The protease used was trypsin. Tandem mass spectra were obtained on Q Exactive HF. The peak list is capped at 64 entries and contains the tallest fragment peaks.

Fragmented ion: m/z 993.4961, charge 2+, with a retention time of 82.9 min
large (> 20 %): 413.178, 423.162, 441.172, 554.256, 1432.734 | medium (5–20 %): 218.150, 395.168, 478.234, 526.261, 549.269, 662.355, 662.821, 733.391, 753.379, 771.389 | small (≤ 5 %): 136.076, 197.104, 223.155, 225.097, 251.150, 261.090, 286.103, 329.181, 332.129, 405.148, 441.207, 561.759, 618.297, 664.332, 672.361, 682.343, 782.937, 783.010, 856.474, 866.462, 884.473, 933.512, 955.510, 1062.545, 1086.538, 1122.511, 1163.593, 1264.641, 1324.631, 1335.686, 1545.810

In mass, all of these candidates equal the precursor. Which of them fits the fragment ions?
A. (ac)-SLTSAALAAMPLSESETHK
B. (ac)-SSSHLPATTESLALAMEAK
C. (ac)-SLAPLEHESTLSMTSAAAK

Candidate B: (ac)-SSSHLPATTESLALAMEAK.

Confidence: 0.99
Identified fragments: 218.15 -> y2, 478.23 -> y4, 549.27 -> y5, 662.36 -> y6, 733.39 -> y7, 933.51 -> y9, 1062.55 -> y10, 1163.59 -> y11, 1264.64 -> y12, 1335.69 -> y13, 1432.73 -> y14, 1545.81 -> y15, 441.17 -> b4, 554.26 -> b5, 1324.63 -> b13, 662.82 -> b13++, 329.18 -> y3-H2O, 286.10 -> b3-H2O, 423.16 -> b4-H2O, 1122.51 -> b11-H2O, 561.76 -> b11-H2O++, 618.30 -> b12-H2O++, 413.18 -> a4, 526.26 -> a5, 197.10 -> SH-CO internal, 223.16 -> HL-CO internal, 225.10 -> SH internal, 251.15 -> HL internal, 261.09 -> ME internal, 332.13 -> AME internal